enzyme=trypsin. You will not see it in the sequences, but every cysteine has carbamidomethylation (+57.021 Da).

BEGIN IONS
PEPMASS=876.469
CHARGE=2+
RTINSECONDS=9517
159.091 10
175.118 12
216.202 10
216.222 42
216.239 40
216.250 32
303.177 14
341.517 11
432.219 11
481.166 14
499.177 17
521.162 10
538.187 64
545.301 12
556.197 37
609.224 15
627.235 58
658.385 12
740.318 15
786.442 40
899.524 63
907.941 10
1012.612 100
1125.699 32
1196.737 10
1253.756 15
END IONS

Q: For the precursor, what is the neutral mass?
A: (m/z − 1.00728) × 2 = 1750.923 Da.

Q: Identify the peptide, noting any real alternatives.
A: {"(pyro)-QDGNTGAILIQLLEQR": "99%"}

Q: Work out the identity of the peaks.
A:
y1: 175.118
y2: 303.177
y3: 432.219
b5-H2O: 481.166
b5: 499.177
b6-H2O: 538.187
y4: 545.301
b6: 556.197
b7-H2O: 609.224
b7: 627.235
y5: 658.385
b8: 740.318
y6: 786.442
y7: 899.524
y8: 1012.612
y9: 1125.699
y10: 1196.737
y11: 1253.756

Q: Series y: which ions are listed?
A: y1, y2, y3, y4, y5, y6, y7, y8, y9, y10 and y11.

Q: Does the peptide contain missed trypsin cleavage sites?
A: None were missed.

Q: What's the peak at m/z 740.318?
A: The peak at m/z 740.318 belongs to b8, i.e. the first 8 residues (QDGNTGAI), charge 1+.